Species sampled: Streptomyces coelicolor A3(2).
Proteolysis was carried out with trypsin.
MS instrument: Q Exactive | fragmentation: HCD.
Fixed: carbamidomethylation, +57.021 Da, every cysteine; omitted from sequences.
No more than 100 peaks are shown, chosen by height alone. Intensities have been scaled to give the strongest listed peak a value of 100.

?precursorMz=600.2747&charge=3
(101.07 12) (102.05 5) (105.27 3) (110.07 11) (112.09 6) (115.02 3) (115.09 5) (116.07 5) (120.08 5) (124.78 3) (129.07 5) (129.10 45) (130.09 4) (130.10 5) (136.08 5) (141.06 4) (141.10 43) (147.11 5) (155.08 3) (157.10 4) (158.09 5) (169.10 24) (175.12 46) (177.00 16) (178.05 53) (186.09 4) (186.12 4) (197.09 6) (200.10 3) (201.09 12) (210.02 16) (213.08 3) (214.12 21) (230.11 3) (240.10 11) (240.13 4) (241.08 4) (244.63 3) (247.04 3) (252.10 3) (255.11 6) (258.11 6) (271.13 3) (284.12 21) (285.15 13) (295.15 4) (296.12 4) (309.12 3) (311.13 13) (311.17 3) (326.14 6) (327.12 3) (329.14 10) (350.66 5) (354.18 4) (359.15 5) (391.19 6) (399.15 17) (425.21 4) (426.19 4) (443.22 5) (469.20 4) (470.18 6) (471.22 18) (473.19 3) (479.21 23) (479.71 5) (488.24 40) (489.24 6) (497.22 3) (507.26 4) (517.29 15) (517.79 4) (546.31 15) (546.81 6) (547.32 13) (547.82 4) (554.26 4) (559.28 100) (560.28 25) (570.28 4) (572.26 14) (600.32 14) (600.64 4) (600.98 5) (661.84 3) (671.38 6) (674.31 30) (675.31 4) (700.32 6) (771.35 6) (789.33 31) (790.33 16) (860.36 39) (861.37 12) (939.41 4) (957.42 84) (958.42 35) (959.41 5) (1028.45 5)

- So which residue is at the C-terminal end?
  It is arginine (R).

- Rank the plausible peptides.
  VNASAEQAAPADDAPSER
ID confidence: 0.99

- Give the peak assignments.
  101.07 immonium Q | 102.05 immonium E | 112.09 immonium R-NH3 | 141.10 int(AP-CO) | 158.09 y1-NH3 | 169.10 int(AP) | 175.12 y1 | 186.09 int(NA) | 186.12 a2 | 197.09 b2-NH3 | 200.10 int(QA) | 201.09 int(AE) | 214.12 b2 | 230.11 int(ASA) | 240.10 int(EQ-H2O) | 240.13 int(AAP) | 244.63 y4++ | 258.11 int(EQ) | 271.13 y5-H2O++ | 284.12 int(PAD) | 285.15 b3 | 329.14 y6-NH3++ | 354.18 b4-H2O | 359.15 int(ASAE) | 391.19 y3 | 399.15 int(PADD) | 425.21 b5-H2O | 426.19 b5-NH3 | 443.22 b5 | 470.18 int(PADDA) | 471.22 y4-NH3 | 479.21 y9++ | 479.71 y9++ iso1 | 488.24 y4 | 489.24 y4 iso1 | 554.26 b6-H2O | 559.28 y5 | 560.28 y5 iso1 | 572.26 b6 | 674.31 y6 | 675.31 y6 iso1 | 700.32 b7 | 771.35 b8 | 789.33 y7 | 790.33 y7 iso1 | 860.36 y8 | 861.37 y8 iso1 | 939.41 y9-H2O | 957.42 y9 | 958.42 y9 iso1 | 1028.45 y10

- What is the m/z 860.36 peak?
  It is y8 at m/z 860.36: the last 8 residues (ADDAPSER), charge 1+.

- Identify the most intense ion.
  The peak at m/z 559.28 is assigned to y5, which represents the last 5 residues (APSER), charge 1+.

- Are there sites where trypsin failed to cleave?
  None present.

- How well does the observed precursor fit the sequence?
  The m/z calculates to 600.2783, so the error is -5.9 ppm.